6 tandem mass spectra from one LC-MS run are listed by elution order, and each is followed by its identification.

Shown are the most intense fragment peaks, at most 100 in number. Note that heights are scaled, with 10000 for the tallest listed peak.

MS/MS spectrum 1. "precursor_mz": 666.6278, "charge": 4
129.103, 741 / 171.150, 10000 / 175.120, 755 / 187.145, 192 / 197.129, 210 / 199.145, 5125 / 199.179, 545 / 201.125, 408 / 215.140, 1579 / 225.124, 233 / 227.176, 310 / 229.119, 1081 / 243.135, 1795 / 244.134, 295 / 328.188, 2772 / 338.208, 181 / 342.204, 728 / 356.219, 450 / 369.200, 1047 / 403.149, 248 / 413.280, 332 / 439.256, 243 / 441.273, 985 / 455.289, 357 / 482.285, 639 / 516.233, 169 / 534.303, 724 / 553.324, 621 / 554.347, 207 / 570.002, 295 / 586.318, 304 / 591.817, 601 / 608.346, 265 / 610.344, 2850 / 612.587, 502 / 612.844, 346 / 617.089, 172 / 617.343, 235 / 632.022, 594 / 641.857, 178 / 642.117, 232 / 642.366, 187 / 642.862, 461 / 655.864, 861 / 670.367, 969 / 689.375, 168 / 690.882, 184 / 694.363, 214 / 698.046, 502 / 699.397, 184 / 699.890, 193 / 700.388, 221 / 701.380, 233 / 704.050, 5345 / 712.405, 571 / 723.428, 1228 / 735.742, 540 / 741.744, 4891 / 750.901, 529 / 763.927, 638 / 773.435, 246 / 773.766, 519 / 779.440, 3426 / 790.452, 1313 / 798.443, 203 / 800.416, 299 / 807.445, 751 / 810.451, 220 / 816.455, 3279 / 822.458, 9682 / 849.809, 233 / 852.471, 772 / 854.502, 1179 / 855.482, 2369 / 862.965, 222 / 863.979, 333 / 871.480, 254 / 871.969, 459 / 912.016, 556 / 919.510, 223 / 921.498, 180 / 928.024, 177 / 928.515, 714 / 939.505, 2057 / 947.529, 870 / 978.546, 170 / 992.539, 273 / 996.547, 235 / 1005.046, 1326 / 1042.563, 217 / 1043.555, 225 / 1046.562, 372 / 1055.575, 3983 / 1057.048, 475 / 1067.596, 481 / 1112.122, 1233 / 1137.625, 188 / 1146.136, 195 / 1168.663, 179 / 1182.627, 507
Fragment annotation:
175.120,y(1)
369.200,y(3)
482.285,y(4)
553.324,y(5)
610.344,y(6)
723.428,y(7)
852.471,y(8)
939.505,y(9)
1067.596,y(10)
534.303,y(10)^2
1182.627,y(11)
591.817,y(11)^2
655.864,y(12)^2
712.405,y(13)^2
790.452,y(15)^2
854.502,y(16)^2
570.002,y(16)^3
912.016,y(17)^2
608.346,y(17)^3
947.529,y(18)^2
632.022,y(18)^3
1005.046,y(19)^2
670.367,y(19)^3
1055.575,y(20)^2
704.050,y(20)^3
1112.122,y(21)^2
741.744,y(21)^3
1168.663,y(22)^2
779.440,y(22)^3
822.458,y(23)^3
617.089,y(23)^4
855.482,y(24)^3
641.857,y(24)^4
199.145,b(2)
328.188,b(3)
441.273,b(4)
921.498,y(9)-H2O
1046.562,y(20)-H2O^2
171.150,a(2)
413.280,a(4)
187.145,int IT-CO
197.129,int IT-H2O
201.125,int VE-CO
215.140,int IT
225.124,int EL-H2O
227.176,int LI
229.119,int VE
243.135,int EL
338.208,int ELI-H2O
342.204,int VEL
356.219,int ELI
403.149,int TDAD
455.289,int VELI
617.343,y(23)^4 iso1
Rank 1: VVELITDADKGVIKDKSEIGAIGHR (confidence 0.99)
Calculated mass: 2662.4654 Da
Error: +6.3 ppm
Matched intensity: 82%

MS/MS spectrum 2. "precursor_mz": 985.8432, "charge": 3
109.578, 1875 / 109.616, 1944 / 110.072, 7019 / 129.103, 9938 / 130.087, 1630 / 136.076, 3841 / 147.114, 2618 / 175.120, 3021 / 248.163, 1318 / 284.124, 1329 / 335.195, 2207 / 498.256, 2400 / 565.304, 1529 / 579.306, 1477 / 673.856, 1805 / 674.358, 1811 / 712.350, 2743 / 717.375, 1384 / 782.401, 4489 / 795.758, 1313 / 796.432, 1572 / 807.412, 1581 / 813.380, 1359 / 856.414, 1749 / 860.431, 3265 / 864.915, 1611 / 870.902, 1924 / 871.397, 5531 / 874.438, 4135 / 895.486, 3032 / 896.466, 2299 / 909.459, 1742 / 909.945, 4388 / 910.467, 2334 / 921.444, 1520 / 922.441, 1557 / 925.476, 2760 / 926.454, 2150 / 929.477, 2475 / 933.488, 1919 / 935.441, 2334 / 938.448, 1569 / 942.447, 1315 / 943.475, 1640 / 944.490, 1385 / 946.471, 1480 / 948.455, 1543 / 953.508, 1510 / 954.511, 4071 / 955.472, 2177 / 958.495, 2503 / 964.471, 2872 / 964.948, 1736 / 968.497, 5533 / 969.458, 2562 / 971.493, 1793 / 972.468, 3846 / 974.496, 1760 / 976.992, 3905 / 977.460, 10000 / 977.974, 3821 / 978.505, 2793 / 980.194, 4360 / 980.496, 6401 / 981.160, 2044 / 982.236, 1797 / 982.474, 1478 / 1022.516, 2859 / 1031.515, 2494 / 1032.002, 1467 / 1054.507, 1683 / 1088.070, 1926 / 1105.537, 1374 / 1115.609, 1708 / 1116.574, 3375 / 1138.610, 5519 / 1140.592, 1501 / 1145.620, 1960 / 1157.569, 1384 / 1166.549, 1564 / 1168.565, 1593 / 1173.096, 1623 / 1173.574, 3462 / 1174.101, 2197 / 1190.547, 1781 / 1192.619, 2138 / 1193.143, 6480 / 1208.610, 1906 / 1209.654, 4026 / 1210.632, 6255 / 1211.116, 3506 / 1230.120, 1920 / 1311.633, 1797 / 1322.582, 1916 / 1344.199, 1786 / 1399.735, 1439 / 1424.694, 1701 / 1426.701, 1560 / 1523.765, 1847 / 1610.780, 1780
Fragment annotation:
147.114,y(1)
248.163,y(2)
335.195,y(3)
498.256,y(4)
782.401,y(7)
895.486,y(8)
1138.610,y(11)
1209.654,y(12)
673.856,y(13)^2
717.375,y(14)^2
1192.619,y(22)^2
909.459,b(16)^2
1173.096,b(22)^2
129.103,y(1)-H2O
130.087,y(1)-NH3
864.915,b(15)-H2O^2
972.468,b(18)-H2O^2
110.072,immonium H
136.076,immonium Y
674.358,y(13)^2 iso1
Rank 1: GTSYYPQDRVLIESHAGSVIGNIYSTK (confidence 0.90)
Calculated mass: 2954.4774 Da
Error: +10.3 ppm
Matched intensity: 24%

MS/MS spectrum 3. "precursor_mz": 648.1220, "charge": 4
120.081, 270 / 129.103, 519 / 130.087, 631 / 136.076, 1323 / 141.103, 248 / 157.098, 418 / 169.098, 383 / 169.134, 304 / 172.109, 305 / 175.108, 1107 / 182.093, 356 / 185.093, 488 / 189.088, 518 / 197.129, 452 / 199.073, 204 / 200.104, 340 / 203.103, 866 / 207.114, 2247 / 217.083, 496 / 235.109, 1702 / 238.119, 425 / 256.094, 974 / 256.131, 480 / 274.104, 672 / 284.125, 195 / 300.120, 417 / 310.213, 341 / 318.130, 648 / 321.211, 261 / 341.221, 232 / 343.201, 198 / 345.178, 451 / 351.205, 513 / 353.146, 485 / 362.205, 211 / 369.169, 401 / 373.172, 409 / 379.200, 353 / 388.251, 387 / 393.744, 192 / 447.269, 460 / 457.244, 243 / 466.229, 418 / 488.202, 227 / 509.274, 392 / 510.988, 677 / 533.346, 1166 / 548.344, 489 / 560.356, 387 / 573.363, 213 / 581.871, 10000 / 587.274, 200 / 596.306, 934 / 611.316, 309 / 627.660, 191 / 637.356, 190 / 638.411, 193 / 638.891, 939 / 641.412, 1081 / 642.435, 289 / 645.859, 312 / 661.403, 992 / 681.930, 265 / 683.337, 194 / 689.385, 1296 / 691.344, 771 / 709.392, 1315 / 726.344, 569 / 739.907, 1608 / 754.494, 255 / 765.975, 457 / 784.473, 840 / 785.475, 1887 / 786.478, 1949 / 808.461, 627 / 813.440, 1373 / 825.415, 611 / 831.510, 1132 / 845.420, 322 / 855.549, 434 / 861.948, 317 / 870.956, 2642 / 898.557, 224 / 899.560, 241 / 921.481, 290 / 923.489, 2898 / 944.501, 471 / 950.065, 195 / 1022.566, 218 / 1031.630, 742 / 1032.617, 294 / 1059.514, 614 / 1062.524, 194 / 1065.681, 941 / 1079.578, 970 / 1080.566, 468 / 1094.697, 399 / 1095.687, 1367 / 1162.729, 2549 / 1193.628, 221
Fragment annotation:
641.412,y(6)
321.211,y(6)^2
754.494,y(7)
855.549,y(8)
1065.681,y(10)
533.346,y(10)^2
1162.729,y(11)
581.871,y(11)^2
388.251,y(11)^3
638.411,y(12)^2
681.930,y(13)^2
765.975,y(15)^2
510.988,y(15)^3
950.065,y(19)^2
235.109,b(2)
691.344,b(6)
845.420,b(8)
944.501,b(9)
1059.514,b(10)
573.363,y(11)-NH3^2
207.114,a(2)
238.119,int PAS-H2O
256.131,int PAS
284.125,int DPA
343.201,int VDK
457.244,int VDKN
466.229,int PGVDP
136.076,immonium Y
Rank 1: AYVDKNPGVDPASIPPLTLPLKGAR (confidence 0.99)
Calculated mass: 2588.4326 Da
Error: +10.1 ppm
Matched intensity: 39%
Probably mixed in: TTDFTSQMSLGITLSGRK/3 at m/z 648.34, with b(2) 203.103, b(3) 318.130, y(4) 447.269, y(5) 560.356, y(6) 661.403, y(8) 831.510, y(10) 1031.630

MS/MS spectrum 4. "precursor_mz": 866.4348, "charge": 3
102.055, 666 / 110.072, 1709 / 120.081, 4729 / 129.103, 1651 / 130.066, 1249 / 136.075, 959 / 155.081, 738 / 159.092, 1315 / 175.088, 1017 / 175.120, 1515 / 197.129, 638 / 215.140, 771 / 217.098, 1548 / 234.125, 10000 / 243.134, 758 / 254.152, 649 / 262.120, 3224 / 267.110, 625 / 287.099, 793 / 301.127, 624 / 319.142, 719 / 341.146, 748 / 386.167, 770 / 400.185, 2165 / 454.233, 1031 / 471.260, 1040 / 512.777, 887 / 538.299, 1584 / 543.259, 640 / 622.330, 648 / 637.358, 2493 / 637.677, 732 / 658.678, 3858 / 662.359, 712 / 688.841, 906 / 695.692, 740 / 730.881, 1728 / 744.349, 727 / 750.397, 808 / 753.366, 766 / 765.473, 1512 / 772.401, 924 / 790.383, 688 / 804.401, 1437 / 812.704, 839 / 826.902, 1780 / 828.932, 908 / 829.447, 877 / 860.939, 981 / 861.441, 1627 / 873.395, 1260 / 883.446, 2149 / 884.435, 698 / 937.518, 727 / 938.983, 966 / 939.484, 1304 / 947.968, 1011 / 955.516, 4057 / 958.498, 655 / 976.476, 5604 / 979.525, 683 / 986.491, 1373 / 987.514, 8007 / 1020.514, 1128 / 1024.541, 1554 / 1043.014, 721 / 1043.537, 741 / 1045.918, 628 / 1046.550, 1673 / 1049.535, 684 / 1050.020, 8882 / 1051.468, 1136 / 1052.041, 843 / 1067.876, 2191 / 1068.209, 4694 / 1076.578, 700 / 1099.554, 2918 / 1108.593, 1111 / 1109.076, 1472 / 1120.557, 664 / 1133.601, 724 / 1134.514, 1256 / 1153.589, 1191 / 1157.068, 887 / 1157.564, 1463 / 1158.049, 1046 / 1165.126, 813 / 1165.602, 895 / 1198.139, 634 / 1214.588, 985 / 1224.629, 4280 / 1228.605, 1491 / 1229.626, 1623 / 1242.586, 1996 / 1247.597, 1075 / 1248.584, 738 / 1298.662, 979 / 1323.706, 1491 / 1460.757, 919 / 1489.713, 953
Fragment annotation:
175.120,y(1)
688.841,y(12)^2
753.366,y(13)^2
826.902,y(14)^2
883.446,y(15)^2
947.968,y(16)^2
976.476,y(17)^2
1050.020,y(18)^2
1099.554,y(19)^2
1157.068,y(20)^2
1242.586,y(22)^2
400.185,b(4)
744.349,y(13)-H2O^2
287.099,int GND
386.167,int GNDV
102.055,immonium E
120.081,immonium F
1157.564,y(20)^2 iso1
Rank 1: IGNDVFGELFENGAMPEAFVRER (confidence 0.90)
Calculated mass: 2596.2380 Da
Error: +17.1 ppm
Matched intensity: 25%
Probably mixed in: NFGSWLYHEILEPGVLM(ox)HVAESGDKVYTVR/4 at m/z 866.43, with b(2) 262.120, b(3) 319.142, y(4) 538.299, y(8) 937.518, b(9) 1134.514, y(10) 1153.589, y(11) 1224.629, b(10) 1247.597, y(12) 1323.706, y(13) 1460.757, b(12) 1489.713

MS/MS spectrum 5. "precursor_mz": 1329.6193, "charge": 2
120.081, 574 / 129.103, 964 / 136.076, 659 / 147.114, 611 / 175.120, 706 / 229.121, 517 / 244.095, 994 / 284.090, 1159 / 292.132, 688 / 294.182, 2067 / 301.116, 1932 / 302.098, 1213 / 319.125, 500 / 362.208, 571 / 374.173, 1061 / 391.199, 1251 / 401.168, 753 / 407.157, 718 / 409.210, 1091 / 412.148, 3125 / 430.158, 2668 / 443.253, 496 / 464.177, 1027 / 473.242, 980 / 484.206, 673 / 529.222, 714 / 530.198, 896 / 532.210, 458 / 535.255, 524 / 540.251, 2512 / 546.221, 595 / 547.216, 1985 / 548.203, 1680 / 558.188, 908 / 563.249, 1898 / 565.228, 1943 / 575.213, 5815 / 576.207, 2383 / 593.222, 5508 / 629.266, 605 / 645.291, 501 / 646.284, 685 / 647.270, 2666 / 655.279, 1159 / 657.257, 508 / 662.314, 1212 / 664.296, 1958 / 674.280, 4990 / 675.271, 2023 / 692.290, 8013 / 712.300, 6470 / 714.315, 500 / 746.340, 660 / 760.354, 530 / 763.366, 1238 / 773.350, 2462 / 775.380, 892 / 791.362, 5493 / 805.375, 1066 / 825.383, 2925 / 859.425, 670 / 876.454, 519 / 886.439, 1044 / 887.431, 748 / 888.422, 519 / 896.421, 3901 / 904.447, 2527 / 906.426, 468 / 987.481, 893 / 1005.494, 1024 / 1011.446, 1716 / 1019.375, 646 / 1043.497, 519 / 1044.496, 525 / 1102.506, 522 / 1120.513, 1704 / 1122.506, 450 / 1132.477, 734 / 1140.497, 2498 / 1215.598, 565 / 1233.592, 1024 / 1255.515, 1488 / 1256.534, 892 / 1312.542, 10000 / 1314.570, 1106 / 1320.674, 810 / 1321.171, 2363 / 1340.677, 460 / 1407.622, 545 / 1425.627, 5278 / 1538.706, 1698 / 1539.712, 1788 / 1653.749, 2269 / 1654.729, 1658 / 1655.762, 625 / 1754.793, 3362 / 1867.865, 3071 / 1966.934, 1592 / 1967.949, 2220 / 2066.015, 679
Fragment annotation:
147.114,y(1)
294.182,y(2)
409.210,y(3)
540.251,y(4)
655.279,y(5)
712.300,y(6)
825.383,y(7)
896.421,y(8)
1011.446,y(9)
1140.497,y(10)
1255.515,y(11)
1312.542,y(12)
1425.627,y(13)
1538.706,y(14)
1653.749,y(15)
1754.793,y(16)
1867.865,y(17)
1966.934,y(18)
2066.015,y(19)
302.098,b(3)
430.158,b(4)
593.222,b(5)
692.290,b(6)
791.362,b(7)
904.447,b(8)
1005.494,b(9)
1120.513,b(10)
1233.592,b(11)
129.103,y(1)-H2O
391.199,y(3)-H2O
1407.622,y(13)-H2O
284.090,b(3)-H2O
412.148,b(4)-H2O
575.213,b(5)-H2O
674.280,b(6)-H2O
675.271,b(6)-NH3
773.350,b(7)-H2O
886.439,b(8)-H2O
887.431,b(8)-NH3
987.481,b(9)-H2O
1102.506,b(10)-H2O
1215.598,b(11)-H2O
565.228,a(5)
664.296,a(6)
763.366,a(7)
876.454,a(8)
229.121,int DI
244.095,int DQ
292.132,int QY
301.116,int GDQ
362.208,int YVV
407.157,int DQY
443.253,int LTDI
464.177,int GDQY
120.081,immonium F
136.076,immonium Y
1539.712,y(14) iso1
1967.949,y(18) iso1
Rank 1: EGDQYVVLTDILGDEDALGDMDFK (confidence 0.99)
Calculated mass: 2657.2054 Da
Error: +7.0 ppm
Matched intensity: 77%

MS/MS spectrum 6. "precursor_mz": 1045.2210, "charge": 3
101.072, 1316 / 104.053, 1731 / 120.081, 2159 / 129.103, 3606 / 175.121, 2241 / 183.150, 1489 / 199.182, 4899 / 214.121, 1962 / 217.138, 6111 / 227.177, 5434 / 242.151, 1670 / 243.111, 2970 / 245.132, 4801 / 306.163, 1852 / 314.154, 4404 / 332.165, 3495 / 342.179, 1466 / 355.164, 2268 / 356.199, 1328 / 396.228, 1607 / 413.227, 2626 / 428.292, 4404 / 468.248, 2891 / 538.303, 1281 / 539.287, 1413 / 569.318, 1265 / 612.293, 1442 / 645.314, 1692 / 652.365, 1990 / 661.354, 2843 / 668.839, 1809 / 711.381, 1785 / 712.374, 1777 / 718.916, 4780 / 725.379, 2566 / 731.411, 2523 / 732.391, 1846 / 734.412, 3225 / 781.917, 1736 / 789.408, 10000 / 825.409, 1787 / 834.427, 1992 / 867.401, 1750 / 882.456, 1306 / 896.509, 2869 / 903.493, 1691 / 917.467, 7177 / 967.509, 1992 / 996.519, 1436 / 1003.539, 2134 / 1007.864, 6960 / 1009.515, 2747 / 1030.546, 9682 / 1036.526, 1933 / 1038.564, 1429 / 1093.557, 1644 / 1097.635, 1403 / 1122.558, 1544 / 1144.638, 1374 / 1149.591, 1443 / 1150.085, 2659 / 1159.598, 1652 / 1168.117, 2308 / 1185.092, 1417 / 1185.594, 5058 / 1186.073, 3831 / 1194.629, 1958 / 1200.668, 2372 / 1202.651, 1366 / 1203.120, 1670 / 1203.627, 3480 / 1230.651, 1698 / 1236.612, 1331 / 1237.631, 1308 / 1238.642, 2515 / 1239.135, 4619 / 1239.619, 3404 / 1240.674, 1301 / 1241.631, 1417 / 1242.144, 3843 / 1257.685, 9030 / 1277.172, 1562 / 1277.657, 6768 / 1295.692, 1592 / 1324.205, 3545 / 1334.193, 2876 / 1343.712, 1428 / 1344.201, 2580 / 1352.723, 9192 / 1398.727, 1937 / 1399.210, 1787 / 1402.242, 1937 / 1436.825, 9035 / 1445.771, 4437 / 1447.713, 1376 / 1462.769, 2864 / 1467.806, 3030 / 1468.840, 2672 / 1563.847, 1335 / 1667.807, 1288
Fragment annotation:
175.121,y(1)
306.163,y(2)
661.354,y(5)
732.391,y(6)
789.408,y(7)
917.467,y(8)
1030.546,y(9)
1200.668,y(11)
1257.685,y(12)
1467.806,y(14)
734.412,y(14)^2
1203.120,y(23)^2
1238.642,y(24)^2
245.132,b(2)
332.165,b(3)
967.509,b(20)^2
1240.674,y(12)-NH3
1194.629,y(23)-NH3^2
1343.712,y(27)-NH3^2
314.154,b(3)-H2O
413.227,b(4)-H2O
711.381,b(8)-H2O
825.409,b(17)-NH3^2
217.138,a(2)
214.121,int VGG
242.151,int GLA
342.179,int INN
101.072,immonium Q
104.053,immonium M
1203.627,y(23)^2 iso1
1239.135,y(24)^2 iso1
Rank 1: MLSVGGLAAGMAHEINNPLGGILQGAQNIMR (confidence 0.90)
Calculated mass: 3132.5995 Da
Error: +13.3 ppm
Matched intensity: 37%

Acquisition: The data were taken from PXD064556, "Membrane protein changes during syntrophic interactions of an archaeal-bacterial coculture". The study's record names Nitratidesulfovibrio vulgaris str. Hildenborough and Methanococcus maripaludis S2. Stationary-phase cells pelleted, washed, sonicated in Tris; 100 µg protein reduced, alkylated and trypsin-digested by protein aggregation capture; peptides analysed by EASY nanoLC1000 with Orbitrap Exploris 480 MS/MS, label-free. Conditions of this sample: material: whole cells; medium: CCMA medium, anaerobic, 37 °C; time: stationary phase. Protein digestion was performed with trypsin. Instrument: Orbitrap Exploris 480; fragmentation: HCD.